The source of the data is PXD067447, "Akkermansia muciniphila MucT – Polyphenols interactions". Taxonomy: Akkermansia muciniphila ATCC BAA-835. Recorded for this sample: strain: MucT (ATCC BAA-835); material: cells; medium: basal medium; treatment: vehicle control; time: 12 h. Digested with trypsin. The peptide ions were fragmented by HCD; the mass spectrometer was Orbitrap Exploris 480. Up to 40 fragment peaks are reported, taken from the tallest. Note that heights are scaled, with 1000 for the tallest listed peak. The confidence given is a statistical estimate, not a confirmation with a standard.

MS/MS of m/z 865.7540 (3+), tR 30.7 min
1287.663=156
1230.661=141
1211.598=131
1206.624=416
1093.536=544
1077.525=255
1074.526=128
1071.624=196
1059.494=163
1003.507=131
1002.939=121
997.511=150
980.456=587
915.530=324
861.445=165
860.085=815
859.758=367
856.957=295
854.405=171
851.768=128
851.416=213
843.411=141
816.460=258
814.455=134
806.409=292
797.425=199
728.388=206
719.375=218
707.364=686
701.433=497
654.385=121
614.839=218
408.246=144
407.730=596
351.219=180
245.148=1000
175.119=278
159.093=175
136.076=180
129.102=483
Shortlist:
1) WSSDGREGYSIETLAEPLDRGTR | 0.60
2) another sequence or form | 0.40
Peaks accounted for: 245.15 [y4(2+)]; 860.09 [parent-NH3(3+)]; 407.73 [y7(2+)]; 859.76 [parent-H2O(3+)]; 175.12 [y1]; 614.84 [y11(2+)]; 797.43 [y7-NH3]; 136.08 [imm. Y]; 159.09 [imm. W]; 997.51 [y9-NH3]; 814.46 [y7]